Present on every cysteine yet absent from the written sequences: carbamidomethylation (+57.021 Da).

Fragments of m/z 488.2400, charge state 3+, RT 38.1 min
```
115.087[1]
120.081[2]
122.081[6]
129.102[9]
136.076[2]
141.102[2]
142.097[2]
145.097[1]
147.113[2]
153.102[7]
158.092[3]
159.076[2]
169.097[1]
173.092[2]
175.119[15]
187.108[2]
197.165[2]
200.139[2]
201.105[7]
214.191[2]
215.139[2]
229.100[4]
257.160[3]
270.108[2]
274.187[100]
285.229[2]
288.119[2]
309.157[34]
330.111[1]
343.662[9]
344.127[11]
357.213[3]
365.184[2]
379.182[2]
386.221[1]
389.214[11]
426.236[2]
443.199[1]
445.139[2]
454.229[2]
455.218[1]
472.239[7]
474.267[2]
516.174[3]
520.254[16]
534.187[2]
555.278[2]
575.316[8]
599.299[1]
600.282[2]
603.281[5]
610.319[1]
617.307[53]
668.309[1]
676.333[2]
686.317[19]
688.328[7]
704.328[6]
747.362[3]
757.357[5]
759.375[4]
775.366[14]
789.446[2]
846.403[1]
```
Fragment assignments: {"141.102": "int(AP-CO)", "145.097": "int(TA-CO)", "158.092": "y1-NH3", "169.097": "int(AP)", "173.092": "int(TA)", "175.119": "y1", "201.105": "int(PM-CO)", "214.191": "a2", "229.100": "int(PM)", "257.160": "y2-NH3", "274.187": "y2", "309.157": "y5 2+", "343.662": "b6-H2O 2+", "344.127": "int(PMD)", "357.213": "b3", "379.182": "b7-H2O 2+", "389.214": "y3", "443.199": "int(PMDV)", "454.229": "b4-H2O", "455.218": "b4-NH3", "472.239": "b4", "520.254": "y4", "599.299": "y5-H2O", "600.282": "y5-NH3", "603.281": "b5", "617.307": "y5", "676.333": "a6", "686.317": "b6-H2O", "704.328": "b6", "757.357": "b7-H2O", "759.375": "y7", "775.366": "b7", "846.403": "b8"}
Candidate sequences:
#1 KIDDMTAAPMDVR, confident
Modifications: none; Elemental formula: C60H103N17O21S2; Mass error: +1.8 ppm; Share of listed intensity explained: 80%; Bonds covered: 10 of 12; Protein: Replication protein A 32 kDa subunit (RPA2, P15927); Position in protein: 93-105; Taxon: Homo sapiens; Observed mass: 1461.698 Da

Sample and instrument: This one is from Homo sapiens. Tandem mass spectra were obtained by HCD.